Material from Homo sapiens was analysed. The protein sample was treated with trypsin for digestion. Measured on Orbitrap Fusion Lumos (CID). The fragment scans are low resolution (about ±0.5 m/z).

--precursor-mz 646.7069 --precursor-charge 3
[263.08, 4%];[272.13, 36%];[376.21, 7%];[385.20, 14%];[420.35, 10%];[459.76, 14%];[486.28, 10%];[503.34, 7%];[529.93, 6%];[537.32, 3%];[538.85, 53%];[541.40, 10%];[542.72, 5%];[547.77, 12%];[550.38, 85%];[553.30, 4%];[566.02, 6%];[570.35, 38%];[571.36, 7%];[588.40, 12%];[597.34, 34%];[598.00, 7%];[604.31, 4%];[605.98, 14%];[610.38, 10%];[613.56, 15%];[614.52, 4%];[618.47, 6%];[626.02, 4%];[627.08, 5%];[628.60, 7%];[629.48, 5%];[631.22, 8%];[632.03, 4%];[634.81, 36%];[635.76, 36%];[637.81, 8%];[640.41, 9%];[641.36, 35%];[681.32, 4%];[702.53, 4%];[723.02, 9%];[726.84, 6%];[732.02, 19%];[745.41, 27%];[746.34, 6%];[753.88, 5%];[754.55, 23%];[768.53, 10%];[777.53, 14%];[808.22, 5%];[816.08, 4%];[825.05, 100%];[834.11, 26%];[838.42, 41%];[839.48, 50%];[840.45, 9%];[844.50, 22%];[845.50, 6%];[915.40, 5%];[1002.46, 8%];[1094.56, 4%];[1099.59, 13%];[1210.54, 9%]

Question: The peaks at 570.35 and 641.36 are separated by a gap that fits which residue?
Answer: A residue mass of 71.04, that of alanine (A), matches the observed gap of 71.01.

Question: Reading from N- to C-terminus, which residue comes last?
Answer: Residue: arginine (R).

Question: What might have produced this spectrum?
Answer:
1. (+229.16)-GVALAPTPSAVVC(+57.02)TLPR - 99%

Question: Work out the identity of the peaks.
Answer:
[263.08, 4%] unassigned;[272.13, 36%] y2;[376.21, 7%] unassigned;[385.20, 14%] y3;[420.35, 10%] b7(2+);[459.76, 14%] b8-H2O(2+);[486.28, 10%] y4;[503.34, 7%] b9-H2O(2+);[529.93, 6%] unassigned;[537.32, 3%] unassigned;[538.85, 53%] b10-H2O(2+);[541.40, 10%] y10-H2O(2+);[542.72, 5%] unassigned;[547.77, 12%] b10(2+);[550.38, 85%] y10(2+);[553.30, 4%] unassigned;[566.02, 6%] unassigned;[570.35, 38%] b4;[571.36, 7%] b4 isotope;[588.40, 12%] b11-H2O(2+);[597.34, 34%] b11(2+);[598.00, 7%] unassigned;[604.31, 4%] unassigned;[605.98, 14%] unassigned;[610.38, 10%] unassigned;[613.56, 15%] unassigned;[614.52, 4%] unassigned;[618.47, 6%] unassigned;[626.02, 4%] unassigned;[627.08, 5%] unassigned;[628.60, 7%] unassigned;[629.48, 5%] unassigned;[631.22, 8%] unassigned;[632.03, 4%] unassigned;[634.81, 36%] unassigned;[635.76, 36%] unassigned;[637.81, 8%] unassigned;[640.41, 9%] unassigned;[641.36, 35%] b5;[681.32, 4%] unassigned;[702.53, 4%] unassigned;[723.02, 9%] unassigned;[726.84, 6%] b13(2+);[732.02, 19%] unassigned;[745.41, 27%] y6;[746.34, 6%] y6 isotope;[753.88, 5%] unassigned;[754.55, 23%] unassigned;[768.53, 10%] b14-H2O(2+) or y15-NH3(2+);[777.53, 14%] b14(2+);[808.22, 5%] unassigned;[816.08, 4%] unassigned;[825.05, 100%] b15-H2O(2+);[834.11, 26%] b15(2+);[838.42, 41%] unassigned;[839.48, 50%] b7;[840.45, 9%] b7 isotope;[844.50, 22%] y7;[845.50, 6%] y7 isotope;[915.40, 5%] y8;[1002.46, 8%] y9;[1094.56, 4%] b10;[1099.59, 13%] y10;[1210.54, 9%] unassigned

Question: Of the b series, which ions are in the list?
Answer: b4, b5, b7, b10, b11, b13, b14 and b15.

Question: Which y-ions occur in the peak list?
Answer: y2, y3, y4, y6, y7, y8, y9 and y10.